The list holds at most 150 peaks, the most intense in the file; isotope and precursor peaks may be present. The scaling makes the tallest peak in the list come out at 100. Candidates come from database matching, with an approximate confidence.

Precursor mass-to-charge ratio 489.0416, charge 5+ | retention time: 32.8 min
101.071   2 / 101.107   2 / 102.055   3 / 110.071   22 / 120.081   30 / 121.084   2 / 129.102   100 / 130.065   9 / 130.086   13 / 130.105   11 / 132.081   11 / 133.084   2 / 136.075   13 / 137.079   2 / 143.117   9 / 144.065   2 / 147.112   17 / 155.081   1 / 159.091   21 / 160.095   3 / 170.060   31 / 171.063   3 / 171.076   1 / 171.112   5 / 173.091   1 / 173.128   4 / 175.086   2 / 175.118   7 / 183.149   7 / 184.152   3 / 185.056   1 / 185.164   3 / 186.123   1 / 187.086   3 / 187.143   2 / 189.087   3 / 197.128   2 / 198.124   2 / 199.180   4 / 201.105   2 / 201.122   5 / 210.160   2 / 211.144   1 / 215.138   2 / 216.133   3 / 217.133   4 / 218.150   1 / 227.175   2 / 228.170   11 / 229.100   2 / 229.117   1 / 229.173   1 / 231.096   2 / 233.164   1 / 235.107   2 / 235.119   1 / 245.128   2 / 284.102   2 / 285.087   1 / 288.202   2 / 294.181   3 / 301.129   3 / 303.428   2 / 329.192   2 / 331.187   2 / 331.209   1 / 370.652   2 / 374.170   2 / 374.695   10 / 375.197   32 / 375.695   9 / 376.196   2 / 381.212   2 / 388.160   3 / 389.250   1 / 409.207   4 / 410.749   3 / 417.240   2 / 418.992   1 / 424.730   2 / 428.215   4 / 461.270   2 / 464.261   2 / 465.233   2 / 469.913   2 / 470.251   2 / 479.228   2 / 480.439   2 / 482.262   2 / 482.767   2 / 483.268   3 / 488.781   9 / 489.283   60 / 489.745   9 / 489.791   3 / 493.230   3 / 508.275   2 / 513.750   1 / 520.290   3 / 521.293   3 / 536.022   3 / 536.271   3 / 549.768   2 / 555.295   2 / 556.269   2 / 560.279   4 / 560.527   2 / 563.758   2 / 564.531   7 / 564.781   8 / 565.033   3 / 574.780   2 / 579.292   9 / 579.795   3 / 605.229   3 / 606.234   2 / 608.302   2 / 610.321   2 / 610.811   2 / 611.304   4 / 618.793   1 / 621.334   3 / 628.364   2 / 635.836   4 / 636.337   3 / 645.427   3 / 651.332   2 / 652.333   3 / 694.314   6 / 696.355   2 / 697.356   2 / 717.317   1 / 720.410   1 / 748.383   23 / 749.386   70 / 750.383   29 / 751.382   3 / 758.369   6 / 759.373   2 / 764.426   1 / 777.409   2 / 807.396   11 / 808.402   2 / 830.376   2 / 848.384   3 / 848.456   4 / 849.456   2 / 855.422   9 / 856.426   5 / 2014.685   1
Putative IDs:
* WNYRPESTHLSSKPFETSFK [99%]
Mods: none
Molecular formula: C112H161N29O33
Calculated monoisotopic mass: 2440.1812 Da
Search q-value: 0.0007
Measured neutral mass: 2440.172 Da
Order taken from the database: W1-N2, Y3-T8, S11-K13
Annotation: [(147.112, "y1"), (294.181, "y2"), (381.212, "y3"), (482.262, "y4"), (611.304, "y5"), (758.369, "y6"), (855.422, "y7"), (428.215, "y7++"), (579.292, "y10++"), (635.836, "y11++"), (469.913, "y12+++"), (301.129, "b2"), (129.102, "y1-H2O"), (130.086, "y1-NH3"), (465.233, "y4-NH3"), (284.102, "b2-NH3"), (374.170, "internal PFE"), (101.107, "imm. K"), (102.055, "imm. E"), (110.071, "imm. H"), (120.081, "imm. F"), (136.075, "imm. Y"), (159.091, "imm. W"), (121.084, "imm. F iso1"), (130.105, "y1-H2O iso1"), (137.079, "imm. Y iso1"), (160.095, "imm. W iso1"), (470.251, "y12+++ iso1"), (579.795, "y10++ iso1"), (636.337, "y11++ iso1"), (759.373, "y6 iso1"), (856.426, "y7 iso1")]

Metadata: Protease used: trypsin. Measured on Q Exactive HF-X.